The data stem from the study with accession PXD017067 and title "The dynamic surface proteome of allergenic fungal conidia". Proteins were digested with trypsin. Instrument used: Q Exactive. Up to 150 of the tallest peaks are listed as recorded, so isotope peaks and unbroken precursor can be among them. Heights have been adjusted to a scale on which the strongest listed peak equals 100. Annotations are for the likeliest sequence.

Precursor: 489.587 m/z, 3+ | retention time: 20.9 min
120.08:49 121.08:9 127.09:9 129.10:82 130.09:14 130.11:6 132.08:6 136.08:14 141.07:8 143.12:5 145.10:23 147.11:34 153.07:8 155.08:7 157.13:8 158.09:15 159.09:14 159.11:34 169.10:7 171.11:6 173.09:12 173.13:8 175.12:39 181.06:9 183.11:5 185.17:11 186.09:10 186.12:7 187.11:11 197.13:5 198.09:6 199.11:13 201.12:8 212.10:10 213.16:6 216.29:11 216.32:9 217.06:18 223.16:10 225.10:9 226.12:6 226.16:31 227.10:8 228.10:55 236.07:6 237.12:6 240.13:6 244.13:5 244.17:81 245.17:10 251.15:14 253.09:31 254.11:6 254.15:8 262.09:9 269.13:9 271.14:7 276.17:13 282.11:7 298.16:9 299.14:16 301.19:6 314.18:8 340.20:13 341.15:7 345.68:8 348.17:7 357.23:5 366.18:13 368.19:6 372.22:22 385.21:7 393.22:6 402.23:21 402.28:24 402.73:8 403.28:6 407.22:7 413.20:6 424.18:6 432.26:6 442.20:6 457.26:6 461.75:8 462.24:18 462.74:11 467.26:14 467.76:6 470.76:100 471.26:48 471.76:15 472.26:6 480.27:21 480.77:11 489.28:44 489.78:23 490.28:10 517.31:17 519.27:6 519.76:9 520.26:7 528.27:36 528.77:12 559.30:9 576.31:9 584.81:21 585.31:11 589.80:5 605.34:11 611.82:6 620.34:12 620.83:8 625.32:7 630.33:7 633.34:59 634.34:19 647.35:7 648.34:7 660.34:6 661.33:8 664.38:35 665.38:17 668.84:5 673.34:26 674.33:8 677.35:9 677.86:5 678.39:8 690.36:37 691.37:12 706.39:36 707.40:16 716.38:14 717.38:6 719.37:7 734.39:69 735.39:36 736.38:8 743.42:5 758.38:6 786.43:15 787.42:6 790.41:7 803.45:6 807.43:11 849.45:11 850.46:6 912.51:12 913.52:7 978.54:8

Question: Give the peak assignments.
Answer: 175.12: y(1), 276.17: y(2), 690.36: y(6), 345.68: y(6)++, 803.45: y(7), 402.23: y(7)++, 470.76: y(8)++, 528.27: y(9)++, 584.81: y(10)++, 620.34: y(11)++, 677.35: y(12)++, 228.10: b(2), 299.14: b(3), 158.09: y(1)-NH3, 559.30: y(5)-NH3, 673.34: y(6)-NH3, 786.43: y(7)-NH3, 393.22: y(7)-H2O++, 461.75: y(8)-H2O++, 462.24: y(8)-NH3++, 519.27: y(9)-H2O++, 611.82: y(11)-NH3++, 668.84: y(12)-NH3++, 282.11: b(3)-NH3, 271.14: a(3), 366.18: internal-LDH, 402.73: y(7)++ M+1, 462.74: y(8)-NH3++ M+1, 471.26: y(8)++ M+1, 471.76: y(8)++ M+2, 528.77: y(9)++ M+1, 585.31: y(10)++ M+1, 620.83: y(11)++ M+1, 674.33: y(6)-NH3 M+1, 677.86: y(12)++ M+1, 691.37: y(6) M+1, 787.42: y(7)-NH3 M+1

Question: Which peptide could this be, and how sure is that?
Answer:
- (+42.01)-ANALDHLNSGRTR	almost certain, 99%

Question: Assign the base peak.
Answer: m/z 470.76 is labelled y(8)++, which refers to the last 8 residues (HLNSGRTR), charge 2+.

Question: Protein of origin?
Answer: Pyruvate kinase (AA0117_g11114, A0A4Q4N3X5, Alternaria alternata), residues 2 to 14.

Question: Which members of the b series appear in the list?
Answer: b2 and b3.